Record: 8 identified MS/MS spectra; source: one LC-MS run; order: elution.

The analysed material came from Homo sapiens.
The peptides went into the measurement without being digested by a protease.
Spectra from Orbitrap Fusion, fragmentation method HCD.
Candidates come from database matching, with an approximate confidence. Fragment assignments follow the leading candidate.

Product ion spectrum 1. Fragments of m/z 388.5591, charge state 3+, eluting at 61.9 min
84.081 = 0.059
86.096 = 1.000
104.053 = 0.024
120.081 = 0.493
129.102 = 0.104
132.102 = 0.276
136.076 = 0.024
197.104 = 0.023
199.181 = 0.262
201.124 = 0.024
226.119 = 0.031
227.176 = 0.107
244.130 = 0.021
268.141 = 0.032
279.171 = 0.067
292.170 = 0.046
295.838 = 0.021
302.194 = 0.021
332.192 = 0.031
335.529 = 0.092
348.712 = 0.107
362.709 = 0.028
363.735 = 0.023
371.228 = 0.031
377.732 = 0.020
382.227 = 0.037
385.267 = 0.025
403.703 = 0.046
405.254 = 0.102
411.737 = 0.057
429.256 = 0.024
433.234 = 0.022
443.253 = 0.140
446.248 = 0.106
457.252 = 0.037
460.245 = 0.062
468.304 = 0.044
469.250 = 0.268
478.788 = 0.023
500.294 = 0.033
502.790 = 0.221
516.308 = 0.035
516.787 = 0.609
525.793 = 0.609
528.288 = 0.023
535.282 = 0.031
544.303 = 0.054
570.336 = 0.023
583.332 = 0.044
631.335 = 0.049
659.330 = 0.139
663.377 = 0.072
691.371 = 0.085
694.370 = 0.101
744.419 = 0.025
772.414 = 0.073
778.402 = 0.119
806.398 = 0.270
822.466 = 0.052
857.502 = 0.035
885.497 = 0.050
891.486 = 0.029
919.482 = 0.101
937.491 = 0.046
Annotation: 132.102 = y1 +L; 279.171 = y2 +F; 694.370 = y6; 822.466 = y7 +K; 411.737 = y7++; 937.491 = y8 +D; 469.250 = y8++; 525.793 = y9++ +L; 227.176 = b2 +IL; 377.732 = b7++; 885.497 = b8 +M; 443.253 = b8++; 516.787 = b9++ +F; 919.482 = y8-H2O; 460.245 = y8-H2O++; 199.181 = a2; 857.502 = a8; 244.130 = int DK; 457.252 = int DKGR; 84.081 = immonium K-NH3; 86.096 = immonium L/I; 104.053 = immonium M; 120.081 = immonium F
Putative IDs: {"ILDKGRAMFL": 0.99}
Share of listed intensity explained: 65%

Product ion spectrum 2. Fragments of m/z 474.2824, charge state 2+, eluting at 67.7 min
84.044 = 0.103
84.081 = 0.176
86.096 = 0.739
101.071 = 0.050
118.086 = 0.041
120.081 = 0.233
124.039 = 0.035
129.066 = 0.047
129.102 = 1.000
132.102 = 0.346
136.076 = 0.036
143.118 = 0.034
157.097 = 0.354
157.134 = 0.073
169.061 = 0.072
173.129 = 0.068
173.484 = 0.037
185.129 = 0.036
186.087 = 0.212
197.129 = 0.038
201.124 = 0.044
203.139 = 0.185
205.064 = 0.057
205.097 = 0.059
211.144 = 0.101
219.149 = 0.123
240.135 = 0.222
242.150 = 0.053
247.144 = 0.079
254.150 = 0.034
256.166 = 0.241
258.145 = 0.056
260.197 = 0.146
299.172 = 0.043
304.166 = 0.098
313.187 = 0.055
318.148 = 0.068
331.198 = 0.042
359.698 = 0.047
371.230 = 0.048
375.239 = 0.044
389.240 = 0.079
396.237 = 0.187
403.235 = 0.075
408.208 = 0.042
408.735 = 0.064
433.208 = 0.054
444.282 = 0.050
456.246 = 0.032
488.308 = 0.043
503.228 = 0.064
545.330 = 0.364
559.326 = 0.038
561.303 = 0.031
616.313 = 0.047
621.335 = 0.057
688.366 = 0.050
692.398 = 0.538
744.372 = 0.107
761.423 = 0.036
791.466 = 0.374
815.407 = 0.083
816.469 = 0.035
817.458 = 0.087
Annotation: 132.102 = y1 +L; 260.197 = y2 +K; 389.240 = y3 +E; 488.308 = y4 +V; 545.330 = y5 +G; 692.398 = y6 +F; 791.466 = y7 +V; 396.237 = y7++; 157.097 = b2 +GV; 256.166 = b3 +V; 403.235 = b4 +F; 559.326 = b6 +GV; 688.366 = b7 +E; 816.469 = b8 +K; 408.735 = b8++; 371.230 = y3-H2O; 129.102 = a2; 375.239 = a4; 205.097 = int FG; 219.149 = int VF-CO; 240.135 = int EK-H2O; 247.144 = int VF; 258.145 = int EK; 304.166 = int VFG; 433.208 = int FGVE; 84.044 = immonium E-H2O; 84.081 = immonium K-NH3; 86.096 = immonium L/I; 120.081 = immonium F
Putative IDs: {"GVVFGVEKL": 0.99}
Share of listed intensity explained: 74%
Further peaks fit a co-eluting peptide: GQIGM[+15.9949]IQAL (2+, m/z 473.76): 186.087 = b2; 203.139 = y2; 299.172 = b3; 331.198 = y3; 444.282 = y4; 503.228 = b5; 616.313 = b6; 744.372 = b7; 761.423 = y7; 815.407 = b8

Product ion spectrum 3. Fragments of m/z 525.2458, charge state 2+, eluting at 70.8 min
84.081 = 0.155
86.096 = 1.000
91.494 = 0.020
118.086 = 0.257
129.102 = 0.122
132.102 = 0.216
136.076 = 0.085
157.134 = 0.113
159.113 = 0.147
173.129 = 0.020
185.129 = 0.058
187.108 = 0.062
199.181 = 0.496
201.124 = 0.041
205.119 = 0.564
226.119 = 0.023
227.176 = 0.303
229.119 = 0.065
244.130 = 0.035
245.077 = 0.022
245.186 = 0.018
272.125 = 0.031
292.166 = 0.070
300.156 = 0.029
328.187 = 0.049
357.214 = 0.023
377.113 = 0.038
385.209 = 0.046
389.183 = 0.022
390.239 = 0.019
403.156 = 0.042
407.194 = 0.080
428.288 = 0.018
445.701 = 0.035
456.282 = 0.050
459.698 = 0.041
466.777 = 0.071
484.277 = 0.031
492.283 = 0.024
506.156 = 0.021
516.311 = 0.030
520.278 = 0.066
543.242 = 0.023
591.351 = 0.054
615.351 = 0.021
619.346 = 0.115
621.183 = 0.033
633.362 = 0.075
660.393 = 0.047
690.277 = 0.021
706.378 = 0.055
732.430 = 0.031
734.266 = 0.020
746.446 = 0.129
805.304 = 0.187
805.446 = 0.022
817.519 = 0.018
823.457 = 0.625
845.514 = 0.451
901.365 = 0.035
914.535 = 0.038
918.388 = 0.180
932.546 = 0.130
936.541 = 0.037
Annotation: 132.102 = y1 +L; 245.186 = y2 +L; 185.129 = b2 +AL; 300.156 = b3 +D; 543.242 = b5 +EN; 690.277 = b6 +M[+15.9949]; 805.304 = b7 +D; 918.388 = b8 +L; 901.365 = b8-NH3; 157.134 = a2; 377.113 = int NM[+15.9949]D; 506.156 = int DENM[+15.9949]; 86.096 = immonium L/I
Putative IDs: {"ALDENM[+15.9949]DLL": 0.99}
Share of listed intensity explained: 28%
Further peaks fit a co-eluting peptide: LIYKDLVSV (2+, m/z 525.32): 118.086 = y1; 205.119 = y2; 227.176 = b2; 390.239 = b3; 633.362 = b5; 660.393 = y6; 746.446 = b6; 823.457 = y7; 845.514 = b7; 932.546 = b8; 936.541 = y8

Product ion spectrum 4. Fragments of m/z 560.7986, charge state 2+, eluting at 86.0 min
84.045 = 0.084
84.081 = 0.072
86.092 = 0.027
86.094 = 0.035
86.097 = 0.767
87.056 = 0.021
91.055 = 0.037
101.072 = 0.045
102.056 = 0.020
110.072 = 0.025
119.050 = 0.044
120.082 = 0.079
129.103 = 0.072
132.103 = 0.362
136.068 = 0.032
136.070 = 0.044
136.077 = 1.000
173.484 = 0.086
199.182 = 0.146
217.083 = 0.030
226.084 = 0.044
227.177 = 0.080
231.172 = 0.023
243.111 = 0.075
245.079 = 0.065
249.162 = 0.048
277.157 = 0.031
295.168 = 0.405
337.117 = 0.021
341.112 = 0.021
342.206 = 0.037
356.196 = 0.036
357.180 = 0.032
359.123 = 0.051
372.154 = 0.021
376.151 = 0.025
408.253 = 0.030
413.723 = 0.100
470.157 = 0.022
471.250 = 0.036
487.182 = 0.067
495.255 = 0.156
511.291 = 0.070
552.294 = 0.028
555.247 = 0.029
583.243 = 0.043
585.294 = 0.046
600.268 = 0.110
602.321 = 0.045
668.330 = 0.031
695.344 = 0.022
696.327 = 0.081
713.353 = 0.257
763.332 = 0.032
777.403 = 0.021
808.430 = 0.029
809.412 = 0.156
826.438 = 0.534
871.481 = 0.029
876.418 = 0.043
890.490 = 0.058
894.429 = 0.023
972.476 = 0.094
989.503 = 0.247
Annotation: 132.103 = y1 +L; 295.168 = y2 +Y; 408.253 = y3 +L; 894.429 = y7; 227.177 = b2 +LI; 342.206 = b3 +D; 471.250 = b4 +E; 585.294 = b5 +N; 713.353 = b6 +Q; 826.438 = b7 +L; 989.503 = b8 +Y; 277.157 = y2-H2O; 876.418 = y7-H2O; 695.344 = b6-H2O; 696.327 = b6-NH3; 808.430 = b7-H2O; 809.412 = b7-NH3; 972.476 = b8-NH3; 199.182 = a2; 552.294 = p-NH3++; 217.083 = int DE-CO; 243.111 = int NQ; 245.079 = int DE; 341.112 = int DEN-H2O; 356.196 = int NQL; 359.123 = int DEN; 372.154 = int ENQ; 487.182 = int DENQ; 84.045 = immonium E-H2O; 86.097 = immonium L/I; 87.056 = immonium N; 101.072 = immonium Q; 102.056 = immonium E; 136.077 = immonium Y
Putative IDs: {"LIDENQLYL": 0.99}
Share of listed intensity explained: 77%

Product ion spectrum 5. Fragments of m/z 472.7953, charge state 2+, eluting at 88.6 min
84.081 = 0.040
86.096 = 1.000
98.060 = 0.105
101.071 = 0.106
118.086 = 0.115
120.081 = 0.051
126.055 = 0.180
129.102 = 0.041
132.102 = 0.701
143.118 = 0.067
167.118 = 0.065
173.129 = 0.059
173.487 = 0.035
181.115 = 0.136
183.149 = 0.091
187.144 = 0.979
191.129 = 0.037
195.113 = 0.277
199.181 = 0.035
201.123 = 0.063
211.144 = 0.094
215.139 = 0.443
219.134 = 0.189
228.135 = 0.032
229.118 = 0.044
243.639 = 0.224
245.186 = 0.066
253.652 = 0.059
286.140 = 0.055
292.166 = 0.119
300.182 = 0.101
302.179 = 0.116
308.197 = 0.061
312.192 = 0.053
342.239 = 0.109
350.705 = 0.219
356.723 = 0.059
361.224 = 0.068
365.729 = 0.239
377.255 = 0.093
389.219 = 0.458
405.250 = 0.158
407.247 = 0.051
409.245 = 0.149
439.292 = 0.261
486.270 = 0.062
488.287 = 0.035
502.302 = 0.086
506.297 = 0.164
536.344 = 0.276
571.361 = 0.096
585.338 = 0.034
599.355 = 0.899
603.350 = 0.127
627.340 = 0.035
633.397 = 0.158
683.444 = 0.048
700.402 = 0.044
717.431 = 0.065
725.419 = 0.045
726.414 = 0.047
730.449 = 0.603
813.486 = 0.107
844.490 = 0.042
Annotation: 132.102 = y1 +L; 245.186 = y2 +L; 342.239 = y3 +P; 439.292 = y4 +P; 536.344 = y5 +P; 633.397 = y6 +P; 211.144 = b2 +LP; 312.192 = b3 +T; 409.245 = b4 +P; 506.297 = b5 +P; 603.350 = b6 +P; 700.402 = b7 +P; 813.486 = b8 +L; 488.287 = b5-H2O; 585.338 = b6-H2O; 183.149 = a2; 292.166 = int PPP; 308.197 = int PPL; 389.219 = int PPPP; 405.250 = int PPPL; 502.302 = int PPPPL; 86.096 = immonium L/I
Putative IDs: {"LPTPPPPLL": 0.98}
Share of listed intensity explained: 41%

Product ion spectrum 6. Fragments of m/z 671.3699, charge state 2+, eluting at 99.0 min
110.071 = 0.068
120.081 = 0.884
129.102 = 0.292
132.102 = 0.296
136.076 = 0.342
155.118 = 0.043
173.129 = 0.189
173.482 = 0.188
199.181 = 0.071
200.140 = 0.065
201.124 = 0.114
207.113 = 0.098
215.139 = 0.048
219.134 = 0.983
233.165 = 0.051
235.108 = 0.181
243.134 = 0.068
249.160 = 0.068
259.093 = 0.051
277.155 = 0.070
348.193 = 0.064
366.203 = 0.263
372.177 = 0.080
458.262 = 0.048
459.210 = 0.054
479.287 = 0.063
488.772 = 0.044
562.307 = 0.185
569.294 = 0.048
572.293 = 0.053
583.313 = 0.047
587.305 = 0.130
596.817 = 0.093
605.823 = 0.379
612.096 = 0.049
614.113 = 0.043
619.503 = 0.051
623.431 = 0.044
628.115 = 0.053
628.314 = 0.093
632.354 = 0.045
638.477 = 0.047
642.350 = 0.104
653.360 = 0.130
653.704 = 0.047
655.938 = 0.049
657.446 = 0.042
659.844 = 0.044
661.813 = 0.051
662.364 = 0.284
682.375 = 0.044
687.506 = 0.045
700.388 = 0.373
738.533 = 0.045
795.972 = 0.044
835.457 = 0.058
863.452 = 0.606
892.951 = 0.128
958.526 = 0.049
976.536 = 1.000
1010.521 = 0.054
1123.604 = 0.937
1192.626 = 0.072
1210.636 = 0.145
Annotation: 132.102 = y1 +L; 219.134 = y2 +S; 366.203 = y3 +F; 479.287 = y4 +L; 642.350 = y5 +Y; 458.262 = b4; 587.305 = b5 +E; 700.388 = b6 +I; 863.452 = b7 +Y; 976.536 = b8 +L; 488.772 = b8++; 1123.604 = b9 +F; 562.307 = b9++; 1210.636 = b10 +S; 605.823 = b10++; 201.124 = y2-H2O; 348.193 = y3-H2O; 569.294 = b5-H2O; 682.375 = b6-H2O; 958.526 = b8-H2O; 1192.626 = b10-H2O; 596.817 = b10-H2O++; 835.457 = a7; 662.364 = p-H2O++; 207.113 = int FS-CO; 215.139 = int LE-CO; 235.108 = int FS; 243.134 = int LE; 249.160 = int IY-CO; 259.093 = int EE; 277.155 = int IY; 372.177 = int LEE; 459.210 = int SLEE; 120.081 = immonium F; 136.076 = immonium Y
Putative IDs: {"KSLEEIYLFSL": 0.99}
Share of listed intensity explained: 79%

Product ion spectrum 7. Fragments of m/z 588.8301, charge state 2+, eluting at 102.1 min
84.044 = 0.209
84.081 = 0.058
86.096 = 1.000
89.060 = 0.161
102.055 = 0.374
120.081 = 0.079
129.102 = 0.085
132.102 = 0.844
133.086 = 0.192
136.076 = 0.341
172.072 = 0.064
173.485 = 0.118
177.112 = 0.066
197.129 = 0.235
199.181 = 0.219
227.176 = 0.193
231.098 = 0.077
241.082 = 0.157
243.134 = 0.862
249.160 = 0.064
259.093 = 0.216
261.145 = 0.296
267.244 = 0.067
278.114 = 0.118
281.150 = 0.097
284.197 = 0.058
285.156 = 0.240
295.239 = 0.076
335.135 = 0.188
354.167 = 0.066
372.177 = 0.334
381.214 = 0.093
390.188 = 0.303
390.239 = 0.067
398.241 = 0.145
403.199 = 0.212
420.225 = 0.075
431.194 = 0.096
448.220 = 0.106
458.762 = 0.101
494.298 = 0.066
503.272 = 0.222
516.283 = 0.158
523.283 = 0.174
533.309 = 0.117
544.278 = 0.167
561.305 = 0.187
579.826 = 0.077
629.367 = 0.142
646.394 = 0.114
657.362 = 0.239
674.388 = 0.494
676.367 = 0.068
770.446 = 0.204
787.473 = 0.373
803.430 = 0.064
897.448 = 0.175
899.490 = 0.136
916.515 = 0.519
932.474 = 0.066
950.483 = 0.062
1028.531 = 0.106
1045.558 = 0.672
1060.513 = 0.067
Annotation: 132.102 = y1 +L; 261.145 = y2 +E; 390.188 = y3 +E; 503.272 = y4 +I; 950.483 = y8; 227.176 = b2 +IL; 390.239 = b3 +Y; 561.305 = b5 +NG; 674.388 = b6 +L; 787.473 = b7 +I; 916.515 = b8 +E; 1045.558 = b9 +E; 243.134 = y2-H2O; 372.177 = y3-H2O; 932.474 = y8-H2O; 544.278 = b5-NH3; 657.362 = b6-NH3; 770.446 = b7-NH3; 899.490 = b8-NH3; 1028.531 = b9-NH3; 199.181 = a2; 533.309 = a5; 646.394 = a6; 579.826 = p-H2O++; 172.072 = int NG; 231.098 = int EE-CO; 241.082 = int EE-H2O; 259.093 = int EE; 278.114 = int YN; 284.197 = int GLI; 285.156 = int NGL; 335.135 = int YNG; 398.241 = int NGLI; 448.220 = int LYNG; 84.044 = immonium E-H2O; 86.096 = immonium L/I; 102.055 = immonium E; 136.076 = immonium Y
Putative IDs: {"ILYNGLIEEL": 0.90, "GLLNYLLEEI": 0.10}
Share of listed intensity explained: 78%

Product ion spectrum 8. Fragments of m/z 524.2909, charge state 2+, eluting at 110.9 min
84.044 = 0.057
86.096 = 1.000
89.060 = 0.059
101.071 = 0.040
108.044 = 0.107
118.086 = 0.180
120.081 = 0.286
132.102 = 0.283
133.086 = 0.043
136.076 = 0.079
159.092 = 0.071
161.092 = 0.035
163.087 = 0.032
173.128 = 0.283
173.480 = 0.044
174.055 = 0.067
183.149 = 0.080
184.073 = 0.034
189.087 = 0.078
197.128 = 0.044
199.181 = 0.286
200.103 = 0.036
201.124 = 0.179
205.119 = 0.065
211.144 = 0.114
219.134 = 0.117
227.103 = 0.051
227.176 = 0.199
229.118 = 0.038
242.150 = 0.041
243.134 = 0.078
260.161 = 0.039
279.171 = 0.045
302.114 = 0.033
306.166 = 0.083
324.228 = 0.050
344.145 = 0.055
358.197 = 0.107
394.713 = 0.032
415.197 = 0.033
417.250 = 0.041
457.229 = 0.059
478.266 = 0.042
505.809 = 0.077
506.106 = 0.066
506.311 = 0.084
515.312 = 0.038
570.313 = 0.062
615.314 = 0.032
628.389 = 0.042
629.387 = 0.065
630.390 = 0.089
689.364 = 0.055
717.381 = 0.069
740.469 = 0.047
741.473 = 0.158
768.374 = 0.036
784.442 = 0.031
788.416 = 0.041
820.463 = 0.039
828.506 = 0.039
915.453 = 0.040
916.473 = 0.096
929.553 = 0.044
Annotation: 132.102 = y1 +L; 260.161 = y2 +Q; 478.266 = y4 +FA; 227.176 = b2 +LL; 457.229 = b4 +DD; 570.313 = b5 +I; 717.381 = b6 +F; 788.416 = b7 +A; 916.473 = b8 +Q; 242.150 = y2-H2O; 243.134 = y2-NH3; 199.181 = a2; 200.103 = int AQ; 201.124 = int LD-CO; 229.118 = int LD; 344.145 = int LDD; 84.044 = immonium Q-NH3; 86.096 = immonium L/I; 101.071 = immonium Q; 120.081 = immonium F
Putative IDs: {"LLDDIFAQL": 0.99}
Share of listed intensity explained: 50%